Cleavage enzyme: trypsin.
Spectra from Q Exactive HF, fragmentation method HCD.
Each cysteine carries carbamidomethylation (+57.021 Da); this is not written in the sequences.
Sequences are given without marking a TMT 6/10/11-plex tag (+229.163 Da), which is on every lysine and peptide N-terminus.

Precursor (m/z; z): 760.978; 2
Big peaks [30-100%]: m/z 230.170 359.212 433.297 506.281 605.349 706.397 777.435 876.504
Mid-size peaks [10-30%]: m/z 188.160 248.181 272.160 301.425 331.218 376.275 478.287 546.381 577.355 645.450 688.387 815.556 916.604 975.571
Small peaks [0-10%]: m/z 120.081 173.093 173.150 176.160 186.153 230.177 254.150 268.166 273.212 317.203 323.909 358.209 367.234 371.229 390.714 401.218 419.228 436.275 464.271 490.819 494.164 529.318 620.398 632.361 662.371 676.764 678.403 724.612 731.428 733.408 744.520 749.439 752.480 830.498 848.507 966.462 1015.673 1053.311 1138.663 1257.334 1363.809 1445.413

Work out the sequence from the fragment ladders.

The precursor has m/z 760.978 and charge 2+, which gives a neutral mass of 1519.941 Da.

Reading the y ions from the C-terminus, with water plus a proton (19.018) as the start:
y1 376.275: +357.257 = K(+229.16)
y2 433.297: +57.022 = G
y3 546.381: +113.084 = L/I
y4 645.450: +99.069 = V
y5 744.520: +99.070 = V
y6 815.556: +71.036 = A
y7 916.604: +101.048 = T
y8 1015.673: +99.069 = V
The whole peptide (MH+) lies 505.28 above the last y ion, matching possibly E + F, after taking off the terminal +229.16

Series: b; read from: N-terminus; start: a proton (1.007):
b1 359.212: +358.205 = E with the terminal +229.16
b2 506.281: +147.069 = F
b3 605.349: +99.068 = V
b4 706.397: +101.048 = T
b5 777.435: +71.038 = A
b6 876.504: +99.069 = V
b7 975.571: +99.067 = V
Remainder from the last b ion to MH+ minus water: 527.37 = an unresolved gap

Spectrum assigned to EFVTAVVLGK (calc. 1519.938 Da). These steps cannot tell L from I.

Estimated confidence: firm, 99%
Fragment ions: {"376.275": "y1", "433.297": "y2", "546.381": "y3", "645.450": "y4", "744.520": "y5", "815.556": "y6", "916.604": "y7", "1015.673": "y8", "359.212": "b1", "506.281": "b2", "605.349": "b3", "706.397": "b4", "777.435": "b5", "876.504": "b6", "975.571": "b7", "688.387": "b4-H2O", "331.218": "a1", "478.287": "a2", "577.355": "a3", "678.403": "a4", "749.439": "a5", "848.507": "a6", "173.093": "int TA", "254.150": "int VTA-H2O", "272.160": "int VTA", "371.229": "int VTAV", "419.228": "int FVTA", "120.081": "F immonium", "230.170": "tag ion"}